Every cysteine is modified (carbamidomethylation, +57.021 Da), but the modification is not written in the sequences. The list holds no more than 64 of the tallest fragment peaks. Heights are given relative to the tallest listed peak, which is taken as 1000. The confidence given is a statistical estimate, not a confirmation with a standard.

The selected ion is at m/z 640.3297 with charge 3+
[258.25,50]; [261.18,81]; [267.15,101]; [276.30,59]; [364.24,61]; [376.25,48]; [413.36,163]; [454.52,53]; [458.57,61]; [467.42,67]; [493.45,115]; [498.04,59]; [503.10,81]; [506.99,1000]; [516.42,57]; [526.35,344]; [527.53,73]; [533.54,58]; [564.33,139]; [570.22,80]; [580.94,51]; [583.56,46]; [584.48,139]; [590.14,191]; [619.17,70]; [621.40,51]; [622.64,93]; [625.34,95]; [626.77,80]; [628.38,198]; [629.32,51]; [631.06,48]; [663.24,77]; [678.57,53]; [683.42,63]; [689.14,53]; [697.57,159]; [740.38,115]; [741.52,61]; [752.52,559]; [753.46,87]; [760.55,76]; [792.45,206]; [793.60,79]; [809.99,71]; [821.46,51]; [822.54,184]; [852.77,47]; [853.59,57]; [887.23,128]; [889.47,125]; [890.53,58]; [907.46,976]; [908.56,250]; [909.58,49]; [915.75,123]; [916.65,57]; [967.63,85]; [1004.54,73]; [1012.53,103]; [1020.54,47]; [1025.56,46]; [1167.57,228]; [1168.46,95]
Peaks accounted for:
276.30  y2
413.36  y3
526.35  y4
752.52  y6
1012.53  y8
506.99  y8^2
564.33  y9^2
516.42  b4
663.24  b5
792.45  b6
907.46  b7
1004.54  b8
503.10  b8^2
1167.57  b9
584.48  b9^2
697.57  b11^2
822.54  b13^2
887.23  b14^2
258.25  y2-18
621.40  y5-18
889.47  b7-18
527.53  y4 13C
753.46  y6 13C
793.60  b6 13C
890.53  b7-18 13C
908.56  b7 13C
1168.46  b9 13C
Possible sequences: {"MRVEFEDPYILIHEK": 0.99}
Formula: C88H135N21O25S
Backbone bonds with an ion: 10 of 14
Measured neutral mass: 1917.967 Da

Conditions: Conditions of this sample: material: root nodule bacteroids. Digestion of the proteins employed trypsin. Fragmentation: CID; instrument: LTQ Orbitrap. The fragment scans are low resolution (about ±0.5 m/z).